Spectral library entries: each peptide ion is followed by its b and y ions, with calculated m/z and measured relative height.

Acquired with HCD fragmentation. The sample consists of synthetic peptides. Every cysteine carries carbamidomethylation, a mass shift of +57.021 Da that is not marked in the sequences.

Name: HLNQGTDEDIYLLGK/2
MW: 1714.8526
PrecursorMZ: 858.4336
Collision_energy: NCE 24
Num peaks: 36
147.11 8 y1
204.13 39 y2
251.15 100 b2
317.22 36 y3
365.19 11 b3
430.30 20 y4
493.25 19 b4
505.71 5 b9++
550.27 5 b5
562.25 19 b10++
593.37 15 y5
643.79 32 b11++
651.32 3 b6
676.34 2 y12++
700.33 18 b12++
706.45 15 y6
733.36 4 y13++
756.87 5 b13++
766.35 11 b7
785.38 2 b14++
789.90 9 y14++
821.48 5 y7
895.39 5 b8
950.52 12 y8
1010.42 23 b9
1065.55 7 y9
1123.50 32 b10
1166.59 5 y10
1223.62 25 y11
1286.56 30 b11
1351.67 11 y12
1399.65 35 b12
1465.72 92 y13
1512.73 29 b13
1569.75 9 b14
1578.80 10 y14

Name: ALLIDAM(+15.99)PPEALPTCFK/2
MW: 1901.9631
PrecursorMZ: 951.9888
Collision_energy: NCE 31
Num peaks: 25
147.11 2 y1
185.13 17 b2
294.18 3 y2
298.21 30 b3
411.30 3 b4
454.21 6 y3
526.32 3 b5
531.77 2 y9++
555.26 2 y4
580.29 17 y10++
597.36 8 b6
652.31 62 y5
653.81 2 y11++
744.40 5 b7
765.40 8 y6
836.43 6 y7
965.48 3 y8
1062.53 14 y9
1067.54 1 b10
1138.58 1 b11
1159.58 100 y10
1306.62 7 y11
1377.65 3 y12
1492.68 6 y13
1605.77 1 y14

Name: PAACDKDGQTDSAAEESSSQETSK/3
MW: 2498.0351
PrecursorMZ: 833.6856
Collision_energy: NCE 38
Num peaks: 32
147.11 16 y1
169.10 100 b2
234.14 36 y2
240.13 50 b3
335.19 60 y3
400.16 23 b4
408.17 4 b8++
464.24 44 y4
472.20 5 b9++
515.19 40 b5
522.72 6 b10++
580.24 21 b11++
592.29 21 y5
623.75 11 b12++
627.28 4 y12++
643.29 13 b6
659.27 10 b13++
679.33 41 y6
758.31 16 b7
759.31 11 b15++
766.36 32 y7
815.34 7 b8
853.39 73 y8
943.39 20 b9
982.43 48 y9
1044.44 9 b10
1111.47 38 y10
1159.47 9 b11
1182.51 39 y11
1253.55 12 y12
1340.58 11 y13
1455.61 5 y14

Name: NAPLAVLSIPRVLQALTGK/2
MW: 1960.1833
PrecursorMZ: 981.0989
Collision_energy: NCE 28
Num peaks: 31
147.11 5 y1
204.13 10 y2
283.14 6 b3
305.18 15 y3
396.22 4 b4
418.27 5 y4
467.26 11 b5
489.30 7 y5
566.33 14 b6
679.41 7 b7
698.44 6 y13++
766.45 4 b8
772.47 5 b15++
879.53 9 b9
879.54 9 b17++
888.56 100 y17++
924.08 10 y18++
1082.67 30 y10
1195.75 10 y11
1231.75 4 b12
1282.78 24 y12
1344.84 5 b13
1395.87 25 y13
1494.94 14 y14
1543.93 6 b15
1565.97 5 y15
1657.02 10 b16
1679.06 4 y16
1758.06 7 b17
1776.11 4 y17
1815.09 4 b18

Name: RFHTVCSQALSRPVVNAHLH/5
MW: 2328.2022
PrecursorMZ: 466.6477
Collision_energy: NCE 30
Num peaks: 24
136.08 44 y3+++
156.08 100 y1
221.12 21 b3++
269.16 35 y2
271.65 23 b4++
321.18 15 b5++
401.19 11 b6++
406.22 16 y3
441.24 44 b3
477.26 9 y4
481.91 15 b12+++
508.74 16 b8++
542.28 17 b4
544.26 18 b9++
547.29 16 b14+++
565.31 12 y10++
591.30 35 y5
621.86 20 y11++
641.35 19 b5
657.38 28 y12++
722.37 12 b12++
725.38 7 b19+++
764.92 12 y14++
820.43 11 b14++

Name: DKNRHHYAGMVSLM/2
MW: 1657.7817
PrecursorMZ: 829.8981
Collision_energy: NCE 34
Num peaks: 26
150.06 9 y1
244.13 7 b2
263.14 10 y2
350.17 4 y3
358.17 2 b3
449.24 2 y4
476.23 18 b7++
504.74 2 y9++
511.75 21 b8++
514.27 13 b4
540.26 69 b9++
605.78 100 b10++
651.33 15 b5
655.31 54 b11++
698.83 47 b12++
708.34 3 y12++
708.34 3 y7
755.37 17 b13++
772.38 6 y13++
788.39 25 b6
951.45 13 b7
1008.46 3 y9
1022.49 9 b8
1079.51 5 b9
1210.55 6 b10
1309.62 3 b11

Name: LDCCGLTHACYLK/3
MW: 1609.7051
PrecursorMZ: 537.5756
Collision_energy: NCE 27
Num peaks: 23
147.11 8 y1
229.12 16 b2
260.20 3 y2
389.15 3 b3
396.20 2 y6++
423.26 2 y3
446.72 3 y7++
503.26 2 y8++
531.77 12 y9++
583.29 3 y4
594.73 1 b10++
606.20 1 b5
611.79 23 y10++
654.33 7 y5
676.27 1 b11++
691.80 74 y11++
749.32 100 y12++
791.39 8 y6
892.43 8 y7
1005.52 1 y8
1062.54 6 y9
1222.57 2 y10
1351.52 2 b11

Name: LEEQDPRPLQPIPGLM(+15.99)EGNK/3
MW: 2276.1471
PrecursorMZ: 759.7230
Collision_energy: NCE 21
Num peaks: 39
147.11 1 y1
243.13 22 b2
318.18 1 y3
372.18 8 b3
431.21 31 y8++
447.22 1 y4
483.24 1 b8++
500.24 5 b4
536.28 13 y10++
539.78 2 b9++
594.26 1 y5
600.31 1 y11++
603.81 41 b10++
615.26 20 b5
652.34 24 b11++
705.38 2 y13++
708.88 63 b12++
712.31 1 b6
757.40 1 b13++
764.36 2 y7
783.43 1 y14++
831.95 50 y15++
842.46 1 b15++
861.41 100 y8
868.42 3 b7
889.47 10 y16++
953.50 7 y17++
965.47 1 b8
974.50 1 y9
980.50 1 b17++
1009.01 1 b18++
1018.02 19 y18++
1066.03 1 b19++
1071.55 15 y10
1078.55 2 b9
1082.54 2 y19++
1206.61 12 b10
1409.75 1 y13
1416.75 5 b12

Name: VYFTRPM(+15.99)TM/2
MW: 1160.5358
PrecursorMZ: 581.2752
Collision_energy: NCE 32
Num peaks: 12
150.06 16 y1
251.11 5 y2
263.14 28 b2
398.14 1 y3
410.21 1 b3
495.19 10 y4
651.30 8 y5
667.36 6 b5
752.34 36 y6
899.41 100 y7
911.44 2 b7
1062.47 19 y8

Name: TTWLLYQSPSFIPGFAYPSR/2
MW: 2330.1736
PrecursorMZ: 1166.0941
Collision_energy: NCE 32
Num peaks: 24
175.12 3 y1
203.10 1 b2
262.15 1 y2
359.20 28 y3
389.18 25 b3
502.27 27 b4
522.27 13 y4
593.30 9 y5
615.35 14 b5
740.37 2 y6
777.39 1 y14++
778.41 6 b6
797.39 3 y7
894.45 100 y8
906.47 3 b7
993.50 5 b8
1007.53 9 y9
1154.60 4 y10
1241.63 4 y11
1338.68 56 y12
1425.72 35 y13
1553.77 11 y14
1716.84 7 y15
1829.92 2 y16

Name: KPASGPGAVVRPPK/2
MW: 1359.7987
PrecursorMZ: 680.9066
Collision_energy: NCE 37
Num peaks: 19
147.11 46 y1
226.15 38 b2
244.17 41 y2
297.19 16 b3
341.22 49 y3
384.22 19 b4
441.25 15 b5
460.79 15 y9++
596.39 20 y5
616.86 45 y13++
695.46 21 y6
766.49 18 y7
823.51 20 y8
920.57 85 y9
977.59 74 y10
1020.59 11 b11
1064.62 100 y11
1135.66 77 y12
1232.71 73 y13

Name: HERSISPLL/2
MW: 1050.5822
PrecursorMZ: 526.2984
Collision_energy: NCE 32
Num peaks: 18
132.10 13 y1
245.19 6 y2
255.62 4 b4++
267.11 5 b2
312.17 4 b5++
342.24 19 y3
355.68 41 b6++
404.21 100 b7++
423.21 2 b3
429.27 4 y4
460.75 55 b8++
510.24 4 b4
623.33 11 b5
710.36 51 b6
785.49 7 y7
807.41 1 b7
914.53 12 y8
920.49 19 b8